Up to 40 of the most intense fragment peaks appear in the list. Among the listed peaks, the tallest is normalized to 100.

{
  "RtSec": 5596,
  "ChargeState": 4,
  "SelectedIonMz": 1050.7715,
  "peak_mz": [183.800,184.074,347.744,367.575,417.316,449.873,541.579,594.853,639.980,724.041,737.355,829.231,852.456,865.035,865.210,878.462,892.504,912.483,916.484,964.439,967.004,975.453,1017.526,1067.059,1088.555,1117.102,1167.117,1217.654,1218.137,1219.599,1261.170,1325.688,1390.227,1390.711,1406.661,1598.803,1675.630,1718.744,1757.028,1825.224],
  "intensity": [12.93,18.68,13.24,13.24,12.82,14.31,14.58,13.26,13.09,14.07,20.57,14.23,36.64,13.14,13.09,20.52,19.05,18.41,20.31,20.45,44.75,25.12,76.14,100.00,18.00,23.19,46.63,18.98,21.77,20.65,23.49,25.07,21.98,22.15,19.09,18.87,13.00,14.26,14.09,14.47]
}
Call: EELDKYWSQQIEESTTVVTTQSAEVGAAETTLTELRR at M+1 [fairly confident]
Modified residues: none; Calculated mass: 4198.0554 Da; Matched intensity: 50%; Backbone bonds with an ion: 11 of 36; Organism: Homo sapiens; Measured neutral mass: 4199.057 Da (M+1 peak); Residues whose order the peaks leave open: E1-W7, S8-I11, T16-V17, S22-R37
Interpreted peaks:
852.46 → y16 2+
916.48 → y17 2+
967.00 → y18 2+
1017.53 → y19 2+
1067.06 → y20 2+
1167.12 → y22 2+
1217.65 → y23 2+
1261.17 → y24 2+
1325.69 → y25 2+
1390.23 → y26 2+
964.44 → b7
975.45 → b16-H2O 2+

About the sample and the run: The sample is from Homo sapiens. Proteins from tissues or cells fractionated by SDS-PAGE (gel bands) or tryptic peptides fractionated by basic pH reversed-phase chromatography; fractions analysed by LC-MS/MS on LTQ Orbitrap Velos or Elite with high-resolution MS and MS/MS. Conditions of this sample: clinical group: histologically normal; time: fetal; material: liver; extract: basic reversed-phase peptide fractionation; method: basic reversed-phase fractionation, LTQ Orbitrap Elite; fraction: 11. The proteins were cleaved with trypsin. For these spectra the fragmentation method was HCD.